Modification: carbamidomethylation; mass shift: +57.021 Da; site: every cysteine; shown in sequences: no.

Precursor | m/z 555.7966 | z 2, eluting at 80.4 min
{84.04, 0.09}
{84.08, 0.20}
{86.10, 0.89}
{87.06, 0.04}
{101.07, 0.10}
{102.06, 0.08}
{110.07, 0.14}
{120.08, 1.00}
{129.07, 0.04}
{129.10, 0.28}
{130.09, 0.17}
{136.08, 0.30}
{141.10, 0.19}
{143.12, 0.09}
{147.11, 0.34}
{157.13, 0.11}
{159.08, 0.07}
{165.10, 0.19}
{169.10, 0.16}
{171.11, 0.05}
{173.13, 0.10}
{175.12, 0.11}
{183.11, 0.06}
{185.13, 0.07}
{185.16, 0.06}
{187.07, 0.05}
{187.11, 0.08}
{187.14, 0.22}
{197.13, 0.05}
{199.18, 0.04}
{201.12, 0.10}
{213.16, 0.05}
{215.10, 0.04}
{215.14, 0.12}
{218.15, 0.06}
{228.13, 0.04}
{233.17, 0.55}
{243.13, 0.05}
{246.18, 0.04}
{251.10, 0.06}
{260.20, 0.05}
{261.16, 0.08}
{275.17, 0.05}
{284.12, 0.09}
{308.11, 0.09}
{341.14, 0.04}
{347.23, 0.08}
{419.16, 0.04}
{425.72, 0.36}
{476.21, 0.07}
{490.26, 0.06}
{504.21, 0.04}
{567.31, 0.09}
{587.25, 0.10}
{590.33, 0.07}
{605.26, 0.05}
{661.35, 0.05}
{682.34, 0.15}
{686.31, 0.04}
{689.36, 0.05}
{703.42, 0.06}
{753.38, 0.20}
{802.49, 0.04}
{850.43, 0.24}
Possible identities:
* FLPADGYTVK: 99%
PTMs: none | Calculated monoisotopic mass: 1109.5757 Da | Precursor mass error: +2.6 ppm | Share of listed intensity explained: 68% | Cleavages seen: 7 of 9 | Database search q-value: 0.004 | Protein match: N-acetyltransferase domain-containing protein (CELE_ZK228.4, A5Z2W6) | Species: Caenorhabditis elegans | Measured neutral mass: 1109.579 Da | Stretches of unproven order: F1-L2, G6-Y7
Matched peaks: y1 147.11 | y2 246.18 | y3 347.23 | y5 567.31 | y6 682.34 | y7 753.38 | y8 850.43 | y8 2+ 425.72 | b2 261.16 | y1-H2O 129.10 | y1-NH3 130.09 | a2 233.17 | int(PA-CO) 141.10 | int(AD-CO) 159.08 | int(PA) 169.10 | int(TV-CO) 173.13 | int(TV-H2O) 183.11 | int(AD) 187.07 | int(TV) 201.12 | int(PAD) 284.12 | int(PADG) 341.14 | int(PADGY) 504.21 | int(PADGYT) 605.26 | imm(K-NH3) 84.08 | imm(L/I) 86.10 | imm(F) 120.08 | imm(Y) 136.08

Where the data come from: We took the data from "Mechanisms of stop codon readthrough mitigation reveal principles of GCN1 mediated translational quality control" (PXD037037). The study's record names Caenorhabditis elegans and Homo sapiens. Digestion: trypsin. Mass spectrometer: Q Exactive HF. Fragmentation method: HCD.